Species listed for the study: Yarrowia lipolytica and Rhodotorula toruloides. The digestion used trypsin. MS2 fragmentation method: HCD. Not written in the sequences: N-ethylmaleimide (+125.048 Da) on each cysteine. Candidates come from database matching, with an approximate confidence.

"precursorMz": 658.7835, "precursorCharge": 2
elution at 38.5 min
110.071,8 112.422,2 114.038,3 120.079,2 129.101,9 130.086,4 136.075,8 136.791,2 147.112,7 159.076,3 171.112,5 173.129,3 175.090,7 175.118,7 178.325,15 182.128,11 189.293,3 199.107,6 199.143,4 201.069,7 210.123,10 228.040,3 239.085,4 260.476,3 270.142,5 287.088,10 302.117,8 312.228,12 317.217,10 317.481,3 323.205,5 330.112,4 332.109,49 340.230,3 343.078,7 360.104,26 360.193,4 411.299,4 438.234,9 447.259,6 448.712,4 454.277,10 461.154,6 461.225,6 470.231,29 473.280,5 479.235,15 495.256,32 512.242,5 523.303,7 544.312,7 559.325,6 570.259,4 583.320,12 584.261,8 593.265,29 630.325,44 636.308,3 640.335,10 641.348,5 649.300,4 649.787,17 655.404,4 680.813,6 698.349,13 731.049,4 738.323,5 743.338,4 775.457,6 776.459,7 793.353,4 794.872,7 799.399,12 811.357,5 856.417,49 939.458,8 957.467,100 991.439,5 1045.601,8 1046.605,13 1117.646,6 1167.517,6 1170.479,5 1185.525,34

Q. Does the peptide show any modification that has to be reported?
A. Modifications to report: none.

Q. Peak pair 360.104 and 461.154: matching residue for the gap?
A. The spacing comes out at 101.050. That corresponds to threonine (T), residue mass 101.048.

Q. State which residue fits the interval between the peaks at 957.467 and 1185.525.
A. Here the gap is 228.058, a match for cysteine (C) with N-ethylmaleimide with its residue mass of 228.057.

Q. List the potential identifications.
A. MCTGTDEHGLK - 0.99

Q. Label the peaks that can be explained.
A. {"y9": 957.467, "y8": 856.417, "a2": 332.109, "y10": 1185.525, "y10 2+": 593.265, "y9-H2O 2+": 470.231, "b2": 360.104, "precursor-H2O 2+": 649.787, "y9 2+": 479.235, "y6": 698.349, "y5": 583.320, "y7": 799.399, "y3": 317.217, "y4": 454.277, "y1-H2O": 129.101, "internal CT-CO": 302.117, "y9-H2O": 939.458, "immonium H": 110.071, "y10-H2O 2+": 584.261, "y1": 147.112, "y10-H2O": 1167.517, "b3": 461.154, "internal GL": 171.112, "y1-NH3": 130.086, "internal CT": 330.112, "internal TG": 159.076}

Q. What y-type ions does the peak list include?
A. y1, y3, y4, y5, y6, y7, y8, y9 and y10.

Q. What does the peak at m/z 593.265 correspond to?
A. m/z 593.265, ion y10 2+, the last 10 residues (CTGTDEHGLK), charge 2+.